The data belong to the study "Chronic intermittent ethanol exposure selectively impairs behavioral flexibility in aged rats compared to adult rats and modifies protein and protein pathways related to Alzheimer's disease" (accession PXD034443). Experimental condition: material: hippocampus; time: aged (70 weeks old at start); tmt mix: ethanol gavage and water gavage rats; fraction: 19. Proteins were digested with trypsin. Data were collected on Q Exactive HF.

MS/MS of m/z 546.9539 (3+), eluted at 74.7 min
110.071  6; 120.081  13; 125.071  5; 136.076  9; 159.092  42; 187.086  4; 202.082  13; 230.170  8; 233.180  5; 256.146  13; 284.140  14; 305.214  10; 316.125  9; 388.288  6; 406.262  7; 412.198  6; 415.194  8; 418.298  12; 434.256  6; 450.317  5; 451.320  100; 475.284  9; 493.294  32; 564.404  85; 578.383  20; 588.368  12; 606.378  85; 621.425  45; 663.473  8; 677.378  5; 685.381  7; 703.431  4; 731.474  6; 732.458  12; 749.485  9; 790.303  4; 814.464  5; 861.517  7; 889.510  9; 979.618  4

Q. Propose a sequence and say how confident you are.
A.
  SNNVEMDWVLK[+304.2071] (high)

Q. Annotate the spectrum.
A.
m/z 159.09: immonium W
m/z 202.08: b2+
m/z 305.21: cleaved tag
m/z 316.13: b3+
m/z 415.19: b4+
m/z 451.32: y1+
m/z 564.40: y2+
m/z 663.47: y3+
m/z 790.30: b7+

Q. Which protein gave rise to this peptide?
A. Heterogeneous nuclear ribonucleoprotein H (Hnrnph1, Q8VHV7), residues 88 to 98 (not unique: other genes encoding it, 1).

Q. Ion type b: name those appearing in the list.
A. b2, b3, b4 and b7.